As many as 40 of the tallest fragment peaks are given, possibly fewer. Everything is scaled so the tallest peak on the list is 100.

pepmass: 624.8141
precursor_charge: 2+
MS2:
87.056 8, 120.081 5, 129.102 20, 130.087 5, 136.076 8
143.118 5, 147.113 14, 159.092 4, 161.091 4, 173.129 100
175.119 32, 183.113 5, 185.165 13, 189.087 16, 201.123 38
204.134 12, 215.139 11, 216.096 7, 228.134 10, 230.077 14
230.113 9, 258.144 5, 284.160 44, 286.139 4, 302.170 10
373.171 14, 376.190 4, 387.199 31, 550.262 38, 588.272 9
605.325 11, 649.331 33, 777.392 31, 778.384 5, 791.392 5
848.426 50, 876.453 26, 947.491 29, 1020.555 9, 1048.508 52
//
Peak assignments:
* 175.119 = y1 +R
* 387.199 = y3 +PD
* 550.262 = y4 +Y
* 649.331 = y5 +V
* 777.392 = y6 +Q
* 876.453 = y7 +V
* 1048.508 = y9 +GD
* 201.123 = b2 +SL
* 258.144 = b3 +G
* 373.171 = b4 +D
* 183.113 = b2-18
* 173.129 = a2
* 228.134 = int. VQ
* 286.139 = int. LGD
* 136.076 = immonium Y
Leading candidate: SLGDVQVYPDR - 0.99
Theoretical neutral mass: 1247.6146 Da; Precursor mass error: -0.8 ppm; Share of listed intensity explained: 57%; Backbone bonds with an ion: 8 of 10; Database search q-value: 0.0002; From protein: Elongation factor 2 (BJF96_g2398, A0A2J8CTE7); Protein positions: 198-208; Residues whose order the peaks leave open: S1-L2, P9-D10

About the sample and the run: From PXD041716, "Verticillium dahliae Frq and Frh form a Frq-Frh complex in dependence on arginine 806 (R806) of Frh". The analysed material came from Verticillium dahliae JR2. Digestion of the proteins employed trypsin. Spectrometer: Q Exactive HF. The peak lists were processed by MaxQuant, which moves fragments of known charge to their 1+ m/z.